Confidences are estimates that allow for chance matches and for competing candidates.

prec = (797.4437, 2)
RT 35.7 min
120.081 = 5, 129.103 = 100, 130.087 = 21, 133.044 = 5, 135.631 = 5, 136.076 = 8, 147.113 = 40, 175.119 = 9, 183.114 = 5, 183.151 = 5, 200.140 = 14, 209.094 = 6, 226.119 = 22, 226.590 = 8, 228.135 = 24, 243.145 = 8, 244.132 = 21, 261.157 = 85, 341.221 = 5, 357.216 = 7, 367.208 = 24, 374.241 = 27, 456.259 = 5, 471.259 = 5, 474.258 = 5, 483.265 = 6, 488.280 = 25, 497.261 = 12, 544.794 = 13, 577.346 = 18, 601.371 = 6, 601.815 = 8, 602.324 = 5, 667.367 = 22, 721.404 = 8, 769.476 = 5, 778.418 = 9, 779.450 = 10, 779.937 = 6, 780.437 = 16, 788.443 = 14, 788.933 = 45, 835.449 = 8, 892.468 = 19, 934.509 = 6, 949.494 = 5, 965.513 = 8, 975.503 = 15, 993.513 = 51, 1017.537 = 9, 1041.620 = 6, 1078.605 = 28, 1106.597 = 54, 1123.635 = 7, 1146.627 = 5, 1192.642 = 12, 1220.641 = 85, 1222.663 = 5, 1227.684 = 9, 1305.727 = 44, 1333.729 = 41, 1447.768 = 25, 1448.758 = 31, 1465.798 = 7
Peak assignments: 147.113 is y1 +K, 261.157 is y2 +N, 374.241 is y3 +L, 488.280 is y4 +N, 1123.635 is y9, 471.259 is b5, 1106.597 is b10, 1220.641 is b11 +N, 1333.729 is b12 +L, 1447.768 is b13 +N, 129.103 is y1-H2O, 130.087 is y1-NH3, 243.145 is y2-H2O, 244.132 is y2-NH3, 357.216 is y3-NH3, 183.114 is b2-H2O, 1078.605 is a10, 1192.642 is a11, 1305.727 is a12, 788.443 is parent-H2O++, 788.933 is parent-NH3++, 200.140 is NL-CO internal, 228.135 is NL internal, 120.081 is Imm-F
What it could be:
- LSGNVFN[+0.9840]ILFNLNK (confidence 0.35)
Measured neutral mass: 1592.873 Da

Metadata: Species: Arabidopsis thaliana. Experimental condition: strain: Col-0; genotype: wild type; treatment: 15N metabolic labelling. Proteins were proteolysed with trypsin. Which instrument and fragmentation? Orbitrap Exploris 240 and HCD.